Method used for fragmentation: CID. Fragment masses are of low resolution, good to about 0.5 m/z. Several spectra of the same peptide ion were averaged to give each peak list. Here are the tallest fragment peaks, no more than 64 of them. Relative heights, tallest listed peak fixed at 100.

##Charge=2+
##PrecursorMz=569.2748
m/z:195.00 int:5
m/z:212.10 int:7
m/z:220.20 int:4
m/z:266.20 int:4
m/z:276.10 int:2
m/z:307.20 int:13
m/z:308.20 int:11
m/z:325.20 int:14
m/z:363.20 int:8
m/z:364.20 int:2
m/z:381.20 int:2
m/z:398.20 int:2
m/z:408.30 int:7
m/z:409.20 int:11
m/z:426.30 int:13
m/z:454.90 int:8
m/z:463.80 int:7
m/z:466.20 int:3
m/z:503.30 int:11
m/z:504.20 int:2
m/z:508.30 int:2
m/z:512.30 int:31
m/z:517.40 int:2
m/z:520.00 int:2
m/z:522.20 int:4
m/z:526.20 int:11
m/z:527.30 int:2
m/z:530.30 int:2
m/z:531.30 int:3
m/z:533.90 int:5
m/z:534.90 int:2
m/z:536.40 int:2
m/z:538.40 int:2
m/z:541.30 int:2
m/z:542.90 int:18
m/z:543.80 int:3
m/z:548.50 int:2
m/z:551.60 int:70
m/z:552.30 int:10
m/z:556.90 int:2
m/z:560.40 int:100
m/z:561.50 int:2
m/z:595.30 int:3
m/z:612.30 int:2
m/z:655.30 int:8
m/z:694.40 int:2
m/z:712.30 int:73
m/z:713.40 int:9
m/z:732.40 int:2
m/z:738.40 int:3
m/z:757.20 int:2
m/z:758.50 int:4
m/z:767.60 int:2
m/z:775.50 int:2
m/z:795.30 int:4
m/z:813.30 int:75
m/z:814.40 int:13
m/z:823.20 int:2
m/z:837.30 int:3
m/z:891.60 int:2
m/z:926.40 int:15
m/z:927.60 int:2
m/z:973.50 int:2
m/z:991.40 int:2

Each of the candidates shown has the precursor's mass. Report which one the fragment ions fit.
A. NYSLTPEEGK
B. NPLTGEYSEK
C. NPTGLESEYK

B, that is, NPLTGEYSEK. Count the b and y ions that match: 2 for A, 15 for B and 8 for C.

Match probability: 0.99
Assigned peaks:
363.20,y3 +SEK
526.20,y4 +Y
655.30,y5 +E
712.30,y6 +G
813.30,y7 +T
926.40,y8 +L
463.80,y8 2+
512.30,y9 2+ +P
212.10,b2 +NP
325.20,b3 +L
426.30,b4 +T
612.30,b6 +GE
991.40,b9 +YSE
694.40,y6-H2O
795.30,y7-H2O
503.30,y9-H2O 2+
195.00,b2-NH3
307.20,b3-H2O
408.30,b4-H2O
409.20,b4-NH3
466.20,b5-NH3
595.30,b6-NH3
560.40,prec-H2O 2+
364.20,y3 iso1
527.30,y4 iso1
713.40,y6 iso1
814.40,y7 iso1
927.60,y8 iso1